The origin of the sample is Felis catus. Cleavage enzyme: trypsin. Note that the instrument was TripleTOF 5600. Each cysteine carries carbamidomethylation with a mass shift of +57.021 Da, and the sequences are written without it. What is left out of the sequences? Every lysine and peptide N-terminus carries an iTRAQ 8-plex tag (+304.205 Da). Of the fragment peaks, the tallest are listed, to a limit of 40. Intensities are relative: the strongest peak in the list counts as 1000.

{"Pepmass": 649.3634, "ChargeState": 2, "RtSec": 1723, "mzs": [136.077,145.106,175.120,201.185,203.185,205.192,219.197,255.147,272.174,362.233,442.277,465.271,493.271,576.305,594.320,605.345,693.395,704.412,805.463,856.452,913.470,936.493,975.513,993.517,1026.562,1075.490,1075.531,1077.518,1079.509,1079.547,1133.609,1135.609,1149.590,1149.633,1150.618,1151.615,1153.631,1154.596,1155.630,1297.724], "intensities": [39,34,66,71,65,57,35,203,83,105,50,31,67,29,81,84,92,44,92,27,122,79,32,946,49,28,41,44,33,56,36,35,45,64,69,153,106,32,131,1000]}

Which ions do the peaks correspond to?
y_1+ = 175.12 | y_2+ = 272.17 | y_4+ = 442.28 | y_5+ = 605.35 | y_6+ = 704.41 | y_7+ = 805.46 | y_8+ = 936.49 | b_1+ = 362.23 | b_2+ = 493.27 | b_3+ = 594.32 | b_4+ = 693.40 | b_5+ = 856.45 | b_6+ = 913.47 | b_7+ = 1026.56 | y_2-NH3+ = 255.15 | b_3-H2O+ = 576.31 | a_2+ = 465.27 | precursor+ = 1297.72 | imm. Y = 136.08

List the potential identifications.
GMTVYGLPR 0.99

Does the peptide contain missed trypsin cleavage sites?
Missed cleavages: none.

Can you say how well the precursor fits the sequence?
The error is -3.4 ppm relative to the theoretical m/z of 649.3656.

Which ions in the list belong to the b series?
b1, b2, b3, b4, b5, b6 and b7.

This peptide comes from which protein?
Calponin (CNN1, A0ABI7ZW27), residues 280 to 288.